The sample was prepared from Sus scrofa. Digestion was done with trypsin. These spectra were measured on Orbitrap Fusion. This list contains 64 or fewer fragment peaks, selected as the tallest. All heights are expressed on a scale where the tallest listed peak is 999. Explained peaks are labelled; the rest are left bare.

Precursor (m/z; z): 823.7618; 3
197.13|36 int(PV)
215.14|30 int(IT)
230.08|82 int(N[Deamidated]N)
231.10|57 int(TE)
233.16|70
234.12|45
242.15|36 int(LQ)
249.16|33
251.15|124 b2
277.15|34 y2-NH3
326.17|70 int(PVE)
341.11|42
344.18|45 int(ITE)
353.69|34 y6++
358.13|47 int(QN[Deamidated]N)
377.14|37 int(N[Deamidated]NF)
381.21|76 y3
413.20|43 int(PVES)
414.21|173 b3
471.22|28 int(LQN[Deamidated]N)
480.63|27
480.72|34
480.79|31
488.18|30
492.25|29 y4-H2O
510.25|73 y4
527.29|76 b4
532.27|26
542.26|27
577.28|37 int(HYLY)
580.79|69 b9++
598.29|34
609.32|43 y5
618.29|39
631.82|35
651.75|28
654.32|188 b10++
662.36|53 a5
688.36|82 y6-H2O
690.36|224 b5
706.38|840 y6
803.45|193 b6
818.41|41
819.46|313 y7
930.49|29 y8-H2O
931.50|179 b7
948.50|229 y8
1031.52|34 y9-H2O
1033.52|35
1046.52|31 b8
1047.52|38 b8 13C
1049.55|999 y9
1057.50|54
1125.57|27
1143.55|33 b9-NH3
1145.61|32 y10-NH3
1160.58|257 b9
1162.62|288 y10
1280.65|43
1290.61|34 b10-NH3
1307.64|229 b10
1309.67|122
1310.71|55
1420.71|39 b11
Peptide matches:
* IHYLYLQN[Deamidated]NFITELPVESFK, probable, 85%
* IHYLYLQNN[Deamidated]FITELPVESFK, unlikely, 10%
Mods: deamidation on N8 | Chemical formula: C118H173N25O33 | Bond coverage: 16 of 19 | Protein: Proline and arginine rich end leucine rich repeat protein (PRELP, A0A8D0N186) | Taxon: Sus scrofa | Measured neutral mass: 2468.264 Da